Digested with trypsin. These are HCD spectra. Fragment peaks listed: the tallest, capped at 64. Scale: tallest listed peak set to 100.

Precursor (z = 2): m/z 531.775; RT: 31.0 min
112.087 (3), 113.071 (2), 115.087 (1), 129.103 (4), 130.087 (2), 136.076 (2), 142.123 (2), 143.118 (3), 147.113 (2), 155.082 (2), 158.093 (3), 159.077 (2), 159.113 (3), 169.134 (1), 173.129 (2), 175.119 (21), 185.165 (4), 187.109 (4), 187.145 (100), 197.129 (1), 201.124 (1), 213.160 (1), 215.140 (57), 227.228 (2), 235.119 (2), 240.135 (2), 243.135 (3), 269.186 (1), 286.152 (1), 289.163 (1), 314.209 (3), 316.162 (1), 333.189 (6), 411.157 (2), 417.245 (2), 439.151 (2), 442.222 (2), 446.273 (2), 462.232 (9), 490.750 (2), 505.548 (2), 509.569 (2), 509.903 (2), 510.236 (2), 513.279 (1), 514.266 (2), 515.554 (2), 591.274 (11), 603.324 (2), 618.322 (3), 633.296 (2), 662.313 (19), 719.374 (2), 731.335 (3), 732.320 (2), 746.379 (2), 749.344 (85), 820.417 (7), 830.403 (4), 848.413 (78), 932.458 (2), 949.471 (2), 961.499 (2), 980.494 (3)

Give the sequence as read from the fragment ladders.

Precursor (2+) at m/z 531.775: neutral mass 1061.535 Da.

y series, read from the C-terminus, beginning at water plus a proton (19.018):
y1 175.119: +156.101 = R
y3 333.189: +158.070 = a mass that would fit A + S, or G + T
y4 462.232: +129.043 = E
y5 591.274: +129.042 = E
y6 662.313: +71.039 = A
y7 749.344: +87.031 = S
y8 848.413: +99.069 = V
y9 961.499: +113.086 = L/I
From the final y ion to the whole peptide (MH+): 101.04 = T

The b ladder begins at 1.007 (a proton) and is read from the N-terminus:
b2 215.140: +214.133 = a mass that would fit L/I + T
b3 314.209: +99.069 = V

Combined: TLVSAEE[gap 158.070]R. These steps give only the mass of each gap. L is written for L/I.

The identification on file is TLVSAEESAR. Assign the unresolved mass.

158.070: SA, 158.069 by calculation
The whole peptide comes to 1061.535 Da, against 1061.535 measured.

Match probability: 0.99
Peak assignments:
| m/z | ion |
|---|---|
| 175.119 | y_1 |
| 333.189 | y_3 |
| 462.232 | y_4 |
| 591.274 | y_5 |
| 662.313 | y_6 |
| 749.344 | y_7 |
| 848.413 | y_8 |
| 961.499 | y_9 |
| 215.140 | b_2 |
| 314.209 | b_3 |
| 158.093 | y_1-NH3 |
| 316.162 | y_3-NH3 |
| 731.335 | y_7-H2O |
| 732.320 | y_7-NH3 |
| 830.403 | y_8-H2O |
| 197.129 | b_2-H2O |
| 187.145 | a_2 |
| 159.077 | internal SA |
| 159.113 | internal VS-CO |
| 185.165 | internal LV-CO |
| 187.109 | internal VS |
| 213.160 | internal LV |
| 112.087 | Imm-R-NH3 |